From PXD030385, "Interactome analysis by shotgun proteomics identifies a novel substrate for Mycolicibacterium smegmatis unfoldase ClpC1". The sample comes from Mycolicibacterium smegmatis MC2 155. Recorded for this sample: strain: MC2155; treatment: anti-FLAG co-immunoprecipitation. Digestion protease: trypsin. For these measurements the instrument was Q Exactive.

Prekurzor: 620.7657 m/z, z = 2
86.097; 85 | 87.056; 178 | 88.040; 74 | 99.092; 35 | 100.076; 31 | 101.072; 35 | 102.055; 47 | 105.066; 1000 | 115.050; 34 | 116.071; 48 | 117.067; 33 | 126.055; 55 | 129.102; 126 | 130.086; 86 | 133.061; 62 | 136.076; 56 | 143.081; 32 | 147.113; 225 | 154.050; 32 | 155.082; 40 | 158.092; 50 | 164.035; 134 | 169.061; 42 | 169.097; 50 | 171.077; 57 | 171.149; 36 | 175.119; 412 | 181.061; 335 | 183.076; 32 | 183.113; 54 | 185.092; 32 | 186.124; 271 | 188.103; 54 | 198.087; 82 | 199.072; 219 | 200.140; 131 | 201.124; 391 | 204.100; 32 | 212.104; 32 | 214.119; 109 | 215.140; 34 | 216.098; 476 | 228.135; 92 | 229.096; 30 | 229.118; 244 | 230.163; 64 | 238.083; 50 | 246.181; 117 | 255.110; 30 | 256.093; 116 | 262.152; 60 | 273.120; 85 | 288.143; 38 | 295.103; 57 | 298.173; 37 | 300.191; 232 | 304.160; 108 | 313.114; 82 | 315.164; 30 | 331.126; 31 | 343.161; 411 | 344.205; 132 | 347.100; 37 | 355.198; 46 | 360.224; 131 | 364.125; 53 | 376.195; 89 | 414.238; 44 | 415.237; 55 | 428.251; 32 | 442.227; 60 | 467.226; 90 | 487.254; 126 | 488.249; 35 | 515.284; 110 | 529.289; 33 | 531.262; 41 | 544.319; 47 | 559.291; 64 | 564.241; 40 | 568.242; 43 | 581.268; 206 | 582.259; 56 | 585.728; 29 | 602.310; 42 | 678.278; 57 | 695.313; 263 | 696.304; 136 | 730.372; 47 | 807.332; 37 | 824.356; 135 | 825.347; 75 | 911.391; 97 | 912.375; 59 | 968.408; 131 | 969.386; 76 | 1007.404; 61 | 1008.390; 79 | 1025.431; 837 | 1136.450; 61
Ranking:
1) SQGGSENNYER - very strong
Modified residues: none | Elemental formula: C48H73N17O22 | Matched intensity: 36% | Bond coverage: 9 of 10 | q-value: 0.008 | Taxon: Mycolicibacterium smegmatis | Observed mass: 1239.517 Da
Peak assignments: 1025.431 y9; 216.098 b2; 175.119 y1; 695.313 y5; 199.072 b2-17; 581.268 y4; 87.056 immonium N; 824.356 y6; 968.408 y8; 256.093 b3-17; 304.160 y2; 911.391 y7; 467.226 y3; 273.120 b3; 313.114 b4-17; 198.087 b2-18; 136.076 immonium Y; 188.103 a2; 158.092 y1-17; 102.055 immonium E; 568.242 y10-18(2+); 564.241 y4-17; 807.332 y6-17; 101.072 immonium Q; 331.126 internal-SEN; 255.110 b3-18